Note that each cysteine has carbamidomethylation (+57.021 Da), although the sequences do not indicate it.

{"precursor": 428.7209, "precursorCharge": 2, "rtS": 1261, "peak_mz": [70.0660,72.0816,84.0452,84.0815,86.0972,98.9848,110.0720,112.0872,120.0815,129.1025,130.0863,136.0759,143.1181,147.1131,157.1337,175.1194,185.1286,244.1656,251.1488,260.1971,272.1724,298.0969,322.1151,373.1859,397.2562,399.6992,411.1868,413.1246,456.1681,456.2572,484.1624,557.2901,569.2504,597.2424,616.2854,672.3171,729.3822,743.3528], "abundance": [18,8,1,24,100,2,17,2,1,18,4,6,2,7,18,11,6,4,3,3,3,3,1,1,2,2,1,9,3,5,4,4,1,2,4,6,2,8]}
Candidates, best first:
1. LADCHLK, probability 0.99
Modifications: only the fixed ones
Molecular formula: C36H61N11O11S
Theoretical neutral mass: 855.4273 Da
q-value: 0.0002
Precursor neutral mass: 855.427 Da
Fragment ions: [(147.1131, "y1"), (260.1971, "y2"), (397.2562, "y3"), (557.2901, "y4"), (672.3171, "y5"), (743.3528, "y6"), (185.1286, "b2"), (597.2424, "b5"), (129.1025, "y1-H2O"), (130.0863, "y1-NH3"), (157.1337, "a2"), (569.2504, "a5"), (251.1488, "int(HL)"), (298.0969, "int(CH)"), (413.1246, "int(DCH)"), (484.1624, "int(ADCH)"), (84.0815, "immonium K-NH3"), (86.0972, "immonium L/I"), (110.0720, "immonium H")]

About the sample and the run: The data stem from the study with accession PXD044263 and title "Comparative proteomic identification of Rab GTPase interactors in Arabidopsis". The sample originates from Arabidopsis thaliana. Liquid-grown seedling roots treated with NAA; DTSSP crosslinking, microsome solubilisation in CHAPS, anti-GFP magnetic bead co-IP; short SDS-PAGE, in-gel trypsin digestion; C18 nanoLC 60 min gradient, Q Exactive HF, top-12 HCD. The sample was digested using trypsin.